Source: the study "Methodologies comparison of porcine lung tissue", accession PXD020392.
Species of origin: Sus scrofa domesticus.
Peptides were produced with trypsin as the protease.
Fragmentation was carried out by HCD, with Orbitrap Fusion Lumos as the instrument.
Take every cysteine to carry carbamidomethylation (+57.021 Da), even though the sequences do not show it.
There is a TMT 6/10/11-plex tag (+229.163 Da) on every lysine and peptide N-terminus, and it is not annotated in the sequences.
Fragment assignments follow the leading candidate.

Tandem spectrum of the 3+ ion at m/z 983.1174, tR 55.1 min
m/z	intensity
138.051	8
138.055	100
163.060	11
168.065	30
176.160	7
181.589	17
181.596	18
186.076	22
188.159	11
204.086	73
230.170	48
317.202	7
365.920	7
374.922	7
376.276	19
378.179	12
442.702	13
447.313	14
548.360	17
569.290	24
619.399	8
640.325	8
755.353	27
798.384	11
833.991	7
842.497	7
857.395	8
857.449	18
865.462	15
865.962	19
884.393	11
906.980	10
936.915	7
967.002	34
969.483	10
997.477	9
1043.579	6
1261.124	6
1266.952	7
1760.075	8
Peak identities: y(1) +K 376.276, y(2) +A 447.313, y(3) +T 548.360, y(4) +A 619.399, b(1) +S 317.202, b(3) +HD 569.290, b(4) +A 640.325, b(5) +D 755.353, b(5)^2+ 378.179, b(6) +E 884.393, b(6)^2+ 442.702, b(7) +L 997.477, a(7) 969.483, HexNAc fragment oxonium 138.055, HexNAc-2H2O oxonium 168.065, HexNAc-H2O oxonium 186.076, HexNAc oxonium 204.086, Y0^2+ 865.462, Y1^2+ 967.002, tag ion 230.170, Y0^2+ 13C 865.962
Top candidate: SHDADELN(HexNAc2Hex5)ATAK as its M+1 isotope (0.90)
PTMs: an N-glycan of composition HexNAc2Hex5 on N8
Chemical formula: C113[13C]8H198N20[15N]2O61
Calculated mass: 2945.3277 Da
Matched intensity: 74%
Bonds covered: 10 of 11